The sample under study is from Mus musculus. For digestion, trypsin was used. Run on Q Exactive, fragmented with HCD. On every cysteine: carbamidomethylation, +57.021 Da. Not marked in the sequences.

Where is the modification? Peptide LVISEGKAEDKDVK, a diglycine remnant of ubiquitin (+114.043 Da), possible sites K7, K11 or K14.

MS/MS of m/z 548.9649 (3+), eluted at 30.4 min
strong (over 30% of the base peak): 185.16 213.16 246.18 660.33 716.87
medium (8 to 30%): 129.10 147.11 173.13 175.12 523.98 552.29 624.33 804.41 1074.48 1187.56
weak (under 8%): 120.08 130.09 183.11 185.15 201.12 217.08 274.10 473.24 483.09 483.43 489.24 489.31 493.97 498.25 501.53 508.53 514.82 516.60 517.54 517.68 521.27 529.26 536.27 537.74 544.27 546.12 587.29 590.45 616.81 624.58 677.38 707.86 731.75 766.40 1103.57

The ions y4+ at 489.31, b9++ at 521.27 and y7+ at 804.41 fit K7 and not K11. Compatible with y1+ at 147.11, y2+ at 246.18 and y7+ at 804.41: K7. Not compatible: K14. LVISEGK(+114.04)AEDKDVK, with K7 as the site.

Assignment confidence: 99%
Annotation: 129.10 y1-H2O+ | 130.09 y1-NH3+ | 147.11 y1+ | 173.13 internal IS-CO | 183.11 internal IS-H2O | 185.16 a2+ | 201.12 internal IS | 213.16 b2+ | 217.08 internal SE | 246.18 y2+ | 274.10 internal SEG | 489.31 y4+ | 521.27 b9++ | 552.29 y9++ | 587.29 y5-NH3+ | 616.81 y10++ | 660.33 y11++ | 707.86 y12-H2O++ | 716.87 y12++ | 766.40 y13++ | 804.41 y7+ | 1103.57 y9+